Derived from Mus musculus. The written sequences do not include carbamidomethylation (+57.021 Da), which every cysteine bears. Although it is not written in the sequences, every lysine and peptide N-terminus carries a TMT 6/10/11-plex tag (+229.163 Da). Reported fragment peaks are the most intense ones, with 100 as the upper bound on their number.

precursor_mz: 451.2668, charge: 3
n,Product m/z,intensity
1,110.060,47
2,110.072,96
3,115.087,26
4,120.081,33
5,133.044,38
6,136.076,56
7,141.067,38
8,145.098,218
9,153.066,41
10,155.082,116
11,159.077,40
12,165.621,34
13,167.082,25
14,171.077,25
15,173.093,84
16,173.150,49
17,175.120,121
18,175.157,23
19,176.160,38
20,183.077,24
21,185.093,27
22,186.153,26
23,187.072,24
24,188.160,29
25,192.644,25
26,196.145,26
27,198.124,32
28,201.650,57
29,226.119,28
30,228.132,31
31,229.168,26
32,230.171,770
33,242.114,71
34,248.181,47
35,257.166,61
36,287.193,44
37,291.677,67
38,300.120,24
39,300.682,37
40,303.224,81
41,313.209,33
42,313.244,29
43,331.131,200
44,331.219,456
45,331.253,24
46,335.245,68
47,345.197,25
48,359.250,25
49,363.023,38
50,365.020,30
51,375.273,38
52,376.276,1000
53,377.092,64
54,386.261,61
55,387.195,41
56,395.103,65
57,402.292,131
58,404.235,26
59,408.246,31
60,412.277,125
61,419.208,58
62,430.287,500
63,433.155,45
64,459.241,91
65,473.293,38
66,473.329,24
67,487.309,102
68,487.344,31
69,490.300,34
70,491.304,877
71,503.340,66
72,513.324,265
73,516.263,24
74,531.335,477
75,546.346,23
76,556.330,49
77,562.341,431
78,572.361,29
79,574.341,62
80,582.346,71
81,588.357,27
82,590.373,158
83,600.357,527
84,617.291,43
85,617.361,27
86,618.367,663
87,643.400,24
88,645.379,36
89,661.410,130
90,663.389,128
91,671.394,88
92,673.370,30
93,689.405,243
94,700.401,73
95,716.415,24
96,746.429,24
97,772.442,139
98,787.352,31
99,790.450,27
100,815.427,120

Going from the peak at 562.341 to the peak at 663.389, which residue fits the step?
Gap of 101.048 observed, consistent with residue mass 101.048 for threonine (T).

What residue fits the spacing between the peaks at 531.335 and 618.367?
The two peaks differ by 87.032; this matches serine (S), residue mass 87.032.

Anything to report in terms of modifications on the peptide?
Yes, this peptide carries deamidation on N8.

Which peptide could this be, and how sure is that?
1) TVTSATAN[Deamidated]K | almost certain

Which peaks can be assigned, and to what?
* 141.067 = internal SA-H2O
* 145.098 = internal AT-CO
* 155.082 = internal AT-H2O
* 159.077 = internal SA
* 173.093 = internal AT
* 187.072 = internal AN[Deamidated]
* 230.171 = intact tag
* 303.224 = a1
* 331.219 = b1
* 359.250 = y1-NH3
* 376.276 = y1
* 402.292 = a2
* 412.277 = b2-H2O
* 430.287 = b2
* 473.293 = y2-H2O
* 491.304 = y2
* 503.340 = a3
* 513.324 = b3-H2O
* 531.335 = b3
* 562.341 = y3
* 590.373 = a4
* 600.357 = b4-H2O
* 618.367 = b4
* 645.379 = y4-H2O
* 661.410 = a5
* 663.389 = y4
* 671.394 = b5-H2O
* 689.405 = b5
* 716.415 = y5-H2O
* 772.442 = b6-H2O
* 790.450 = b6

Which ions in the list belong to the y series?
y1, y2, y3 and y4.